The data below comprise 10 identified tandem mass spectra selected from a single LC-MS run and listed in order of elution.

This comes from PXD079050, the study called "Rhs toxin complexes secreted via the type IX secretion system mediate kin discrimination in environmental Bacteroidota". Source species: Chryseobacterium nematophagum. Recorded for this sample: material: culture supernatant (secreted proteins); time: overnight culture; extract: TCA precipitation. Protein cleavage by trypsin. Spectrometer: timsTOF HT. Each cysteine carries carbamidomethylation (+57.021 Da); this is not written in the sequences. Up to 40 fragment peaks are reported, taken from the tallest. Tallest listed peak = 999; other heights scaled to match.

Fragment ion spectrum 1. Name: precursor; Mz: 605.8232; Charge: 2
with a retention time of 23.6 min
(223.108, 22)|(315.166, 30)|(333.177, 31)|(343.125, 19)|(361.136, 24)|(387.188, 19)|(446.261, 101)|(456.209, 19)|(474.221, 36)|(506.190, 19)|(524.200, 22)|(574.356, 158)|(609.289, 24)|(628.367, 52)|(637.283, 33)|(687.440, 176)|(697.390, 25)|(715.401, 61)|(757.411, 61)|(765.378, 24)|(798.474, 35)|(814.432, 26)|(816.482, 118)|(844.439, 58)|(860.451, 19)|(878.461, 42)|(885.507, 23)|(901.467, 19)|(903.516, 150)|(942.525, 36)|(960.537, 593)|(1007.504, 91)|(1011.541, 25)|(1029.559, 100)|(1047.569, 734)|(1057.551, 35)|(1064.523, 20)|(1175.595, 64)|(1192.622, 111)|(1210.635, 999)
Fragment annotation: 1210.635: precursor | 1047.569: y10 | 960.537: y9 | 687.440: y6 | 574.356: y5 | 903.516: y8 | 816.482: y7 | 446.261: y4 | 1029.559: y10-H2O | 1007.504: b9 | 878.461: b8 | 942.525: y9-H2O | 798.474: y7-H2O | 637.283: b6 | 333.177: y3 | 315.166: y3-H2O | 361.136: internal-SGSE | 765.378: b7 | 609.289: a6 | 885.507: y8-H2O | 524.200: b5 | 223.108: a2 | 1064.523: b10 | 506.190: b5-H2O | 387.188: internal-GSEL | 860.451: b8-H2O
Shortlist:
1. YSGSELKLEGK [very strong]
PTMs: none | Calculated mass: 1209.6241 Da

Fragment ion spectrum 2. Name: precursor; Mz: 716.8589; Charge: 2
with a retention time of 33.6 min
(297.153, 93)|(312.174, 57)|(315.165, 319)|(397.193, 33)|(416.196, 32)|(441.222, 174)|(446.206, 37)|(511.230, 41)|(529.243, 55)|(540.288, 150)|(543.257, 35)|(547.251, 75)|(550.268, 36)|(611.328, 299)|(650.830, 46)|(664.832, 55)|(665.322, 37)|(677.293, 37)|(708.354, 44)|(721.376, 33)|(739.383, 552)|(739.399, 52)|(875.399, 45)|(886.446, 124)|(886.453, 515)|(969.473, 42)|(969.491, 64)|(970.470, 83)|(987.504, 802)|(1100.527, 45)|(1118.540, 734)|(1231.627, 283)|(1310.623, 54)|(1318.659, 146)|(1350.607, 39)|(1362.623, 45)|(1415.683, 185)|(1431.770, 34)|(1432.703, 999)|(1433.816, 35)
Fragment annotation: 1432.703: precursor | 987.504: y8 | 1118.540: y9 | 739.383: y6 | 886.453: y7 | 315.165: b3 | 611.328: y5 | 1231.627: y10 | 441.222: y3 | 540.288: y4 | 1318.659: y11 | 297.153: b3-H2O | 970.470: y8-NH3 | 547.251: b5 | 969.491: y8-H2O | 312.174: y2 | 529.243: b5-H2O | 650.830: y11-H2O 2+ | 875.399: b8-H2O | 1100.527: y9-H2O | 446.206: b4 | 677.293: b6-NH3 | 721.376: y6-H2O
Shortlist:
1. NSLMTFQAVEHR [very strong]
PTMs: none | Calculated mass: 1431.6929 Da

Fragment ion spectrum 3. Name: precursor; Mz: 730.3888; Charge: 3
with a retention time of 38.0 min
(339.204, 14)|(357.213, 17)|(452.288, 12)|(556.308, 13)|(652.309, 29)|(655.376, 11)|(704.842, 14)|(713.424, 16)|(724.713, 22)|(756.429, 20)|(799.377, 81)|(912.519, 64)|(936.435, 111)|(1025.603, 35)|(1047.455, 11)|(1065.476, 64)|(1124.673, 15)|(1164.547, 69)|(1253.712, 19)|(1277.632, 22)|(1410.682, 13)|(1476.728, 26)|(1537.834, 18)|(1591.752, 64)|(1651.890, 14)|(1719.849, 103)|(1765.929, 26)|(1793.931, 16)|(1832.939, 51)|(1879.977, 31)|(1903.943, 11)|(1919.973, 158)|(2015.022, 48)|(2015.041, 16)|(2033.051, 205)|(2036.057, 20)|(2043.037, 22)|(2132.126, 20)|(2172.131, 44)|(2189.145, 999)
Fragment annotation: 2189.145: precursor | 2033.051: y17 | 1919.973: y16 | 936.435: y7 | 1719.849: y14 | 799.377: y6 | 1164.547: y9 | 1065.476: y8 | 912.519: b9 | 1591.752: y13 | 1832.939: y15 | 1025.603: b10 | 1879.977: b17 | 652.309: y5 | 1476.728: y12 | 1765.929: b16 | 2043.037: b18 | 1277.632: y10 | 724.713: precursor-NH3 3+ | 2132.126: y18 | 1253.712: b12 | 1537.834: b14 | 357.213: b4 | 2015.041: y17-H2O | 713.424: b7 | 1124.673: b11 | 339.204: b4-H2O | 1651.890: b15 | 452.288: b5-H2O
Shortlist:
1. GVLSIKDQAIVEHFNNNYK [very strong]
PTMs: none | Calculated mass: 2188.1277 Da

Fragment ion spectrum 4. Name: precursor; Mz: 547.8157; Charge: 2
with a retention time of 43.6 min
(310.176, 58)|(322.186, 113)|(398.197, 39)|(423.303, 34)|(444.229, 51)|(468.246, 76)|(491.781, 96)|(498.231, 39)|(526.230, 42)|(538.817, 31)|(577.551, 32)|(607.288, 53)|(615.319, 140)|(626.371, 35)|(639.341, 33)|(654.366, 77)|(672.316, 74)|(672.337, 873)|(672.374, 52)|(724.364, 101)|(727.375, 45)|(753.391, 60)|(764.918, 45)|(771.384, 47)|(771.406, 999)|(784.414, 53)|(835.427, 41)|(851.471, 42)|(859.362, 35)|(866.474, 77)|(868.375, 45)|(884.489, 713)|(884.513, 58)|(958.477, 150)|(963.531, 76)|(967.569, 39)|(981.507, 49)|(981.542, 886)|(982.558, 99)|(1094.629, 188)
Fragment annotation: 771.406: y7 | 981.542: y9 | 672.337: y6 | 884.489: y8 | 1094.629: precursor | 615.319: y5 | 866.474: y8-H2O | 963.531: y9-H2O | 468.246: y4 | 753.391: y7-H2O | 310.176: y2 | 538.817: precursor-H2O 2+
Shortlist:
1. IPLVGFGTYK [very strong]
PTMs: none | Calculated mass: 1093.6172 Da

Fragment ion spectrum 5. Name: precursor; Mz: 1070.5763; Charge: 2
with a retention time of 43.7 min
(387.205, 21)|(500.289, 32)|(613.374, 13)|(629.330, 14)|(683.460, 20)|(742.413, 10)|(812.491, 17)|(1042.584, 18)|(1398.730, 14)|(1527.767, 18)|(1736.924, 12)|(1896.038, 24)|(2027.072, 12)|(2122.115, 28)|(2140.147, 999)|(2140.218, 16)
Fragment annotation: 2140.147: precursor | 500.289: b5 | 1896.038: y17 | 387.205: b4 | 683.460: y6 | 1527.767: y13 | 1042.584: y9 | 812.491: y7 | 1398.730: y12 | 613.374: b6 | 1736.924: y15-NH3 | 2027.072: y18 | 742.413: b7
Shortlist:
1. IMAALLENNQTEEGIRLPK [very strong]
PTMs: none | Calculated mass: 2139.1358 Da

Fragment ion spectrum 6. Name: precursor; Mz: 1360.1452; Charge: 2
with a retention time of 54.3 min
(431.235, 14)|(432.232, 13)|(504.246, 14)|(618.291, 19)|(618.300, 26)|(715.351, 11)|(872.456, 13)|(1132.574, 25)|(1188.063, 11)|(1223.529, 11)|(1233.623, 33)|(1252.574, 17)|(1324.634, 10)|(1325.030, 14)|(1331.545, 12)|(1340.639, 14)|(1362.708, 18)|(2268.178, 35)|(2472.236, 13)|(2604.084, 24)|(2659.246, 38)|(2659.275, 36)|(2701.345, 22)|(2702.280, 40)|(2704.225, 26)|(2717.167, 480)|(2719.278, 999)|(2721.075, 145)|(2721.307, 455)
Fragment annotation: 2719.278: precursor | 1233.623: y11 | 1132.574: y10 | 618.291: b5 | 1252.574: b10 | 504.246: b4 | 431.235: y4 | 872.456: y8 | 715.351: b6
Shortlist:
1. NIFENPSWYTAYTPYQAEIAQGR [strong]
PTMs: none | Calculated mass: 2718.2714 Da

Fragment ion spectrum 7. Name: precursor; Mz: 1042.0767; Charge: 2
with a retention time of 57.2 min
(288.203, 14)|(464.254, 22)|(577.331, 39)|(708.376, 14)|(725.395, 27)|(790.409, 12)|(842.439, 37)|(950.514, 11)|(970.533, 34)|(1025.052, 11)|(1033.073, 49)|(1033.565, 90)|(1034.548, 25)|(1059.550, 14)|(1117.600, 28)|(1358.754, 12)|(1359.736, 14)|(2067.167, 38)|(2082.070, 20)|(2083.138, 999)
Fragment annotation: 2083.138: precursor | 1033.565: precursor-NH3 2+ | 1033.073: precursor-H2O 2+ | 577.331: b6-NH3 | 842.439: y7 | 970.533: y8 | 1117.600: y9 | 464.254: b5-NH3 | 288.203: y2 | 708.376: b7-NH3 | 1358.754: y12
Shortlist:
1. QPAIALMGLAFKPNIDDLR [strong]
PTMs: none | Calculated mass: 2082.1296 Da

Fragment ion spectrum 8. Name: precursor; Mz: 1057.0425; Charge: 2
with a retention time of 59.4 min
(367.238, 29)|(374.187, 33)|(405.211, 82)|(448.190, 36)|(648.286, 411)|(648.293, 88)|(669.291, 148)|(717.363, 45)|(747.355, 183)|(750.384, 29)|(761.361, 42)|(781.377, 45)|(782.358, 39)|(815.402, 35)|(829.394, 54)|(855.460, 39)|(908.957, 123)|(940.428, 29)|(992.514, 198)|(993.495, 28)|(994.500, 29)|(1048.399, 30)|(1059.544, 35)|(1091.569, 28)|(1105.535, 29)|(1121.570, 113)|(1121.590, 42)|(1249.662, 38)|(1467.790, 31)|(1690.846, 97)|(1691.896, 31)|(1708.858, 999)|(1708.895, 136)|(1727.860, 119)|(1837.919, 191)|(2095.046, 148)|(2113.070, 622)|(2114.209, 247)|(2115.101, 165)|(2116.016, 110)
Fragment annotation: 1708.858: y15 | 2113.070: precursor | 992.514: y8 | 1837.919: b16 | 669.291: y5 | 1121.570: b10 | 1690.846: y15-H2O | 405.211: b3 | 717.363: internal-PIIFMD | 1249.662: y11 | 750.384: b6 | 1091.569: y9
Shortlist:
1. IYQPFTNTGVPIIFMDEK [strong]
PTMs: none | Calculated mass: 2112.0602 Da

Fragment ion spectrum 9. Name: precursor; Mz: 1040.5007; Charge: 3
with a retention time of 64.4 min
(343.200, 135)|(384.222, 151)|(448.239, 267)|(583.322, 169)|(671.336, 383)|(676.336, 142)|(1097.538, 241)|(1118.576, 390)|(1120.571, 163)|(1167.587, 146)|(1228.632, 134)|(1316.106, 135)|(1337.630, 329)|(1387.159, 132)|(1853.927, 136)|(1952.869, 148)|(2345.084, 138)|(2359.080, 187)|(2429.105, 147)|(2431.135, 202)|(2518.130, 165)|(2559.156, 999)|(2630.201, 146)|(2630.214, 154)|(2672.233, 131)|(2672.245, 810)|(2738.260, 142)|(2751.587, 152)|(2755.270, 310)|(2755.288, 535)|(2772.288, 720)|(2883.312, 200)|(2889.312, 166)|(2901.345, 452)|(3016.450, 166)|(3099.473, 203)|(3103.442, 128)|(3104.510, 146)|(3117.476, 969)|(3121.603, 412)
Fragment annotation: 2559.156: b22 | 2901.345: b25 | 671.336: b7 | 2755.270: b24-H2O | 448.239: y4 | 2431.135: y20-H2O | 2883.312: b25-H2O | 2359.080: b20 | 2889.312: y25-NH3 | 384.222: b4 | 1952.869: b17 | 1167.587: y10 | 343.200: internal-ITQ | 1387.159: b24 2+ | 2672.233: b23
Shortlist:
1. NVGITDAPMTDYNFWNIYKDAEITQLS [strong]
PTMs: none | Calculated mass: 3118.4594 Da

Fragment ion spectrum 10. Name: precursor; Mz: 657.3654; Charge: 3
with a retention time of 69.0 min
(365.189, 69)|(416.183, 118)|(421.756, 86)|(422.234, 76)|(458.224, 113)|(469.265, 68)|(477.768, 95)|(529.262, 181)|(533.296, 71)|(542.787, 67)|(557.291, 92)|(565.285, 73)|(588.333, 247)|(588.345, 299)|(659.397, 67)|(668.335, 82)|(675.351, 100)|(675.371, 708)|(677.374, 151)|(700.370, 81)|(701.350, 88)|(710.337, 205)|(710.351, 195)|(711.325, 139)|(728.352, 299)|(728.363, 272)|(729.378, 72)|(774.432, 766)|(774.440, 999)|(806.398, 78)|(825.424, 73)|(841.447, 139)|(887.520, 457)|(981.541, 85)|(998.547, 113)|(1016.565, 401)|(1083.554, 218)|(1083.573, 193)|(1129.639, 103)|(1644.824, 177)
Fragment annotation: 774.432: y8 | 675.371: y7 | 887.520: y9 | 1016.565: y10 | 728.352: b7 | 588.333: y6 | 710.351: b7-H2O | 1083.573: b10 | 677.374: y13-H2O 2+ | 841.447: b8 | 711.325: b7-NH3 | 458.224: internal-ITNE | 998.547: y10-H2O | 1129.639: y11
Shortlist:
1. QAAITNEILEIVSGAEALK [strong]
PTMs: none | Calculated mass: 1969.0732 Da